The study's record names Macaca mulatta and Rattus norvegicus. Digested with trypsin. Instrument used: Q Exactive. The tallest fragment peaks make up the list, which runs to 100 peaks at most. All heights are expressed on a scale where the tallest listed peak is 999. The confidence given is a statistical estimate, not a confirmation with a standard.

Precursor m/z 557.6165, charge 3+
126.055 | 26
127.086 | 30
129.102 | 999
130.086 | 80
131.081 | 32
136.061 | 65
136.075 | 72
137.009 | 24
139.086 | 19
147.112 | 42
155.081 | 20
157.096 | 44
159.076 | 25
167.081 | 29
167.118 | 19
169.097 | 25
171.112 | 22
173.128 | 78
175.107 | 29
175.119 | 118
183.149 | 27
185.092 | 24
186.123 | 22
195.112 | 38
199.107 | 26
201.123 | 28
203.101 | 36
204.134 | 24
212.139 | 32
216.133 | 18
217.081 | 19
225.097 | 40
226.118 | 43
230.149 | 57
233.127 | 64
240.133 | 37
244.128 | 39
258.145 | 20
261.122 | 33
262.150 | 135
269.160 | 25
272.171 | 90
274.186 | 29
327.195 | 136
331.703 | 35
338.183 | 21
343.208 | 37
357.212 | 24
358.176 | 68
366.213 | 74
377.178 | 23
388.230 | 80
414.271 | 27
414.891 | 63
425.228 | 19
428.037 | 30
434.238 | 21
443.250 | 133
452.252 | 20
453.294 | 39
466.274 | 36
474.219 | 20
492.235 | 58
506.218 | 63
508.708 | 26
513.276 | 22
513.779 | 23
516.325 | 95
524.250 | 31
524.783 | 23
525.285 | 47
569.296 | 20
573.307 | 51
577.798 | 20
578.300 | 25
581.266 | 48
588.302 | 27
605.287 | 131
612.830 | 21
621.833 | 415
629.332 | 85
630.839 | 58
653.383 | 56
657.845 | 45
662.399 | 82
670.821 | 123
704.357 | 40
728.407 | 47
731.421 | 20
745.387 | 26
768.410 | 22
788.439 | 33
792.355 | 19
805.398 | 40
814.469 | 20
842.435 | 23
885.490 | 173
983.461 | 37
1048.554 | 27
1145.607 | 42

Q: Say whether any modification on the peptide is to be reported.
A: Yes, it bears phosphorylation on S9.

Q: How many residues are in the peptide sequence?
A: A total of 14 residues.

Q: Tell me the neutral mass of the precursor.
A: 1669.828 Da, obtained as 3 × (m/z − 1.00728).

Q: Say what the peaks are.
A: 175.119 [y1 +R]; 338.183 [y2 +Y]; 466.274 [y3 +K]; 662.399 [y5 +PV]; 331.703 [y5++]; 983.461 [y8 +PGS(ph)]; 492.235 [y8++]; 670.821 [y11++ +PPY]; 203.101 [b2 +TT]; 842.435 [b8]; 731.421 [y6-H3PO4]; 366.213 [y6-H3PO4++]; 788.439 [y7-H3PO4]; 885.490 [y8-H3PO4]; 443.250 [y8-H3PO4++]; 1048.554 [y9-H3PO4]; 524.783 [y9-H3PO4++]; 1145.607 [y10-H3PO4]; 573.307 [y10-H3PO4++]; 621.833 [y11-H3PO4++]; 185.092 [b2-H2O]; 157.096 [b3-H2O++]; 175.107 [a2]; 358.176 [int. PPY]; 136.075 [Y immonium]

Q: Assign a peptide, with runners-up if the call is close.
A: TTKPPYPGS(ph)PVKYR (very strong, 99%)

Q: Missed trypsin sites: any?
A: n = 1; after K12.

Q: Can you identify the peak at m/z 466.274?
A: The ion y3 accounts for m/z 466.274: the last 3 residues (KYR), charge 1+.

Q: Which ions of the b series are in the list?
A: b2 and b8.